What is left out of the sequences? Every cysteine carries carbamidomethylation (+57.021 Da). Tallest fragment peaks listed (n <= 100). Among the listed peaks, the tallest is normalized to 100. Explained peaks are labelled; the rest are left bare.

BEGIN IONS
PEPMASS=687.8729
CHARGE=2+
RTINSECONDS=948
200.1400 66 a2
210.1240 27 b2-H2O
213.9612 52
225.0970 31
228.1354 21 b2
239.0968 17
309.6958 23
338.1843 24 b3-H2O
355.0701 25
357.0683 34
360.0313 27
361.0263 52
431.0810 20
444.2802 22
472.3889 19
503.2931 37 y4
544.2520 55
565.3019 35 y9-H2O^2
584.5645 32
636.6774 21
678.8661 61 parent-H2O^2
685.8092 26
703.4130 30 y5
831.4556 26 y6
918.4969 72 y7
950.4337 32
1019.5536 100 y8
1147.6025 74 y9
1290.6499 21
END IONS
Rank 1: QVQTSQK[Lactyl]NTLR [0.90]
Elemental formula: C56H99N19O21
Theoretical neutral mass: 1373.7263 Da
Share of listed intensity explained: 53%
Bonds covered: 6 of 10
From protein: Desmoplakin (DSP, P15924)
Protein positions: 2452-2462
Measured neutral mass: 1373.731 Da
Residues whose order the peaks leave open: Q1-V2, N8-R11

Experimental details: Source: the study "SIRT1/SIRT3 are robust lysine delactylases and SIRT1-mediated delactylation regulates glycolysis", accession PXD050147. Species: Homo sapiens. Recorded for this sample: strain: HepG2; material: cells; health: hepatoblastoma; genotype: SIRT1 knockout; extract: lysine lactylation peptide enrichment (pan anti-Kla). Proteins were subjected to digestion with trypsin. For these measurements the instrument was Q Exactive HF and fragmentation was done by HCD.